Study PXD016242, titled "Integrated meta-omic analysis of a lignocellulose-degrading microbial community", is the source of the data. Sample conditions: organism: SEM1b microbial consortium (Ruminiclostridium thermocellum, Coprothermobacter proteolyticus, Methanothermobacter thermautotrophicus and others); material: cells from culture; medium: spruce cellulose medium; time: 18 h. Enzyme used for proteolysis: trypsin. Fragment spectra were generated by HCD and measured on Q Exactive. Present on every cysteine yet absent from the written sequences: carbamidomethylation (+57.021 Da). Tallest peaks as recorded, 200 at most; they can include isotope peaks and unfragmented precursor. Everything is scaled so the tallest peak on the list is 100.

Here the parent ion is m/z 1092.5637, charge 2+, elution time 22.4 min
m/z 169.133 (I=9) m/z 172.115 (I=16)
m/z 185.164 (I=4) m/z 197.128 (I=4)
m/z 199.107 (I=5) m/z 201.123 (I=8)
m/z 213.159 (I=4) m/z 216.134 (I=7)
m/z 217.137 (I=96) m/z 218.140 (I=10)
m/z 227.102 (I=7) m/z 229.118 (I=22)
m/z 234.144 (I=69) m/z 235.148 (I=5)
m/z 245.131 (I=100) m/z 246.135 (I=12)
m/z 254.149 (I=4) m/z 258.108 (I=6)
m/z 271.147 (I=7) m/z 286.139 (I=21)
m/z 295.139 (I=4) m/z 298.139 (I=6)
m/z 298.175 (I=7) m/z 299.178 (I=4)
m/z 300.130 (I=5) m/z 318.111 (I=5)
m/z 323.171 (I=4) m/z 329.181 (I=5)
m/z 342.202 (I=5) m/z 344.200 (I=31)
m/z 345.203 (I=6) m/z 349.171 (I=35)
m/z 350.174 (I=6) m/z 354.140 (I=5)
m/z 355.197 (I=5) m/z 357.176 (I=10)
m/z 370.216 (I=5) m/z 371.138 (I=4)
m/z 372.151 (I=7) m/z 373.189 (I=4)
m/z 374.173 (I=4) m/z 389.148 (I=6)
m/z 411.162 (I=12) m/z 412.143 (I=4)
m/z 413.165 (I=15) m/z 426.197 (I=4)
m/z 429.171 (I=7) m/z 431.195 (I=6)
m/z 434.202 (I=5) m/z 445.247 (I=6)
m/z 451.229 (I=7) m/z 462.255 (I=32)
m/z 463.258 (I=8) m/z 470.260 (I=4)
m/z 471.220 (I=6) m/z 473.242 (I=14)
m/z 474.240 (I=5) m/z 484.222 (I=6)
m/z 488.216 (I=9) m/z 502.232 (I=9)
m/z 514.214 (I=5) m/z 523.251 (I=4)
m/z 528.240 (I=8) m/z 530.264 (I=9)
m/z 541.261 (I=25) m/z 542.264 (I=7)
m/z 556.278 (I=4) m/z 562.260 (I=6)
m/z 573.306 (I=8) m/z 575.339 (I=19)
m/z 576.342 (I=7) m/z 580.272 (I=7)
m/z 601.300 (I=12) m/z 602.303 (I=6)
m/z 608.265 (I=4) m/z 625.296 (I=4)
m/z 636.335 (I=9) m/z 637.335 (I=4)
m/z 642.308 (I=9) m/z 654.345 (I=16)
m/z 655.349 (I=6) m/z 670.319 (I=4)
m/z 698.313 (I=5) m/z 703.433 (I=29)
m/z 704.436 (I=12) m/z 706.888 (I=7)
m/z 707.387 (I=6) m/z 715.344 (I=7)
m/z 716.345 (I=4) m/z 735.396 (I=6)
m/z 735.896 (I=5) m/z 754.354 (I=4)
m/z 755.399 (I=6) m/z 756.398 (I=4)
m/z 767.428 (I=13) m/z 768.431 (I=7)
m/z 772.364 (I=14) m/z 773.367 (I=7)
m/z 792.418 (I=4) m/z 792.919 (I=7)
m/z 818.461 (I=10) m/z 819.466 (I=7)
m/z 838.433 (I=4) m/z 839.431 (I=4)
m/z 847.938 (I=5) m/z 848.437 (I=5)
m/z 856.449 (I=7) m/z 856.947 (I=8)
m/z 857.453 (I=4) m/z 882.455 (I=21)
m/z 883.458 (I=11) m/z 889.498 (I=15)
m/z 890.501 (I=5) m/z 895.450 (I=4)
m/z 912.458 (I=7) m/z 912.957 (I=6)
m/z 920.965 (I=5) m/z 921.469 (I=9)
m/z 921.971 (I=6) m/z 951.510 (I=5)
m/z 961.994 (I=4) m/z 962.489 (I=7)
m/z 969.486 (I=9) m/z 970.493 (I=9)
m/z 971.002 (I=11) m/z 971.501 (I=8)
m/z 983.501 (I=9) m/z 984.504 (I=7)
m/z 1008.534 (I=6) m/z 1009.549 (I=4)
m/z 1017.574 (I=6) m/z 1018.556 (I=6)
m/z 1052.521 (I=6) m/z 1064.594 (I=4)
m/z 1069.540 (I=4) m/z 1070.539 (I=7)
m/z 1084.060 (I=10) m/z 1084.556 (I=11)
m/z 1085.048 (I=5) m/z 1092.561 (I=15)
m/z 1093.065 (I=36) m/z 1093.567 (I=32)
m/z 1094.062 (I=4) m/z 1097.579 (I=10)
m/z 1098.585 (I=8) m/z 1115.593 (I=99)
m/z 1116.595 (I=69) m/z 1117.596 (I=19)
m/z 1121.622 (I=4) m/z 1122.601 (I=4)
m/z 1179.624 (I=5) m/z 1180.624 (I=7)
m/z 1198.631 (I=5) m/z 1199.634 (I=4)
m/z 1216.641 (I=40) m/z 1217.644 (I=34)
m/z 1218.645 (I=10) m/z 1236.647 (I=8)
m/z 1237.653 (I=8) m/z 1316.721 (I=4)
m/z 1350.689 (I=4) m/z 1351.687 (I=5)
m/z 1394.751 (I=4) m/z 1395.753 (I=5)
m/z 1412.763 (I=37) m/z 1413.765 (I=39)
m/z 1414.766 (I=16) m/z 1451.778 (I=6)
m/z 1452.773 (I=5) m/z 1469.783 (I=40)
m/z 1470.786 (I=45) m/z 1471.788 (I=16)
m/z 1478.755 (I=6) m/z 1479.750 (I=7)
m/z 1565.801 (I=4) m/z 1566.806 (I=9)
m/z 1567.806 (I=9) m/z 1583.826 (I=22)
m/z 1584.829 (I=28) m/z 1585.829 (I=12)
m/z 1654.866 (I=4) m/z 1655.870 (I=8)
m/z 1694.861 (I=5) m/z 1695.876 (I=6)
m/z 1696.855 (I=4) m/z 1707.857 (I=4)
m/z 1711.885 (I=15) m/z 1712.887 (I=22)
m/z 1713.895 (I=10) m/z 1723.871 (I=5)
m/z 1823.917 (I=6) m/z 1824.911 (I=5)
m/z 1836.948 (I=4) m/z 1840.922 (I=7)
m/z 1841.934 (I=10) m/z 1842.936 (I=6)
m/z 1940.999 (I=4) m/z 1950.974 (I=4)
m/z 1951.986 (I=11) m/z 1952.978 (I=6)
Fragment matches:
169.133: internal PV-CO
185.164: internal IV-CO
197.128: internal PV
199.107: internal TP
201.123: internal VT
213.159: internal IV
216.134: y2-H2O
217.137: a2
218.140: a2+i
227.102: internal PE
229.118: internal VE
234.144: y2
235.148: y2+i
245.131: b2
246.135: b2+i
254.149: internal GPV
258.108: internal EGA
286.139: internal VEG
298.139: internal PEA
298.175: internal PVT
300.130: internal GANG
342.202: internal IVE
344.200: b3
345.203: b3+i
349.171: y3
350.174: y3+i
355.197: internal GPVT
357.176: internal VEGA
372.151: internal EGAN
413.165: internal PEAD
445.247: a4
462.255: y4
463.258: y4+i
473.242: b4
530.264: b5
541.261: internal PEADK
542.264: internal PEADK+i
573.306: a6
575.339: y5
576.342: y5+i
601.300: b6
602.303: b6+i
654.345: internal PEADKI
655.349: internal PEADKI+i
698.313: b7-NH3
703.433: y6
704.436: y6+i
706.888: y13(2+)
707.387: y13(2+)+i
715.344: b7
716.345: b7+i
735.396: y14(2+)
735.896: y14(2+)+i
754.354: b8-H2O
772.364: b8
773.367: b8+i
792.418: y15(2+)
792.919: y15(2+)+i
818.461: y7
819.466: y7+i
847.938: y17-NH3(2+)
848.437: y17-NH3(2+)+i
856.449: y17(2+)
856.947: y17(2+)+i
857.453: y17(2+)+2i
889.498: y8
890.501: y8+i
912.458: y18-NH3(2+)
912.957: y18-NH3(2+)+i
920.965: y18(2+)
921.469: y18(2+)+i
921.971: y18(2+)+2i
961.994: y19-NH3(2+)
962.489: y19-NH3(2+)+i
1069.540: b11
1084.060: prec-NH3(2+)
1084.556: prec-NH3(2+)+i
1092.561: prec(2+)
1093.065: prec(2+)+i
1093.567: prec(2+)+2i
1094.062: prec(2+)+3i
1097.579: y10-H2O
1098.585: y10-H2O+i
1115.593: y10
1116.595: y10+i
1117.596: y10+2i
1198.631: y11-H2O
1199.634: y11-H2O+i
1216.641: y11
1217.644: y11+i
1218.645: y11+2i
1394.751: y13-H2O
1395.753: y13-H2O+i
1412.763: y13
1413.765: y13+i
1414.766: y13+2i
1451.778: y14-H2O
1452.773: y14-H2O+i
1469.783: y14
1470.786: y14+i
1471.788: y14+2i
1565.801: y15-H2O
1566.806: y15-NH3
1567.806: y15-NH3+i
1583.826: y15
1584.829: y15+i
1585.829: y15+2i
1654.866: y16
1655.870: y16+i
1694.861: y17-NH3
1695.876: y17-NH3+i
1711.885: y17
1712.887: y17+i
1713.895: y17+2i
1840.922: y18
1841.934: y18+i
1842.936: y18+2i
1950.974: b19
Best candidate: MIVEGANGPVTPEADKILDSK
Reliability: secure
Mods: none; Precursor error: -0.7 ppm; Matched intensity: 77%; Cleavages seen: 16 of 20; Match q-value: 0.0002; Source protein: Glutamate dehydrogenase (COPRO5265_0158, B5Y6Y1); Observed mass: 2183.113 Da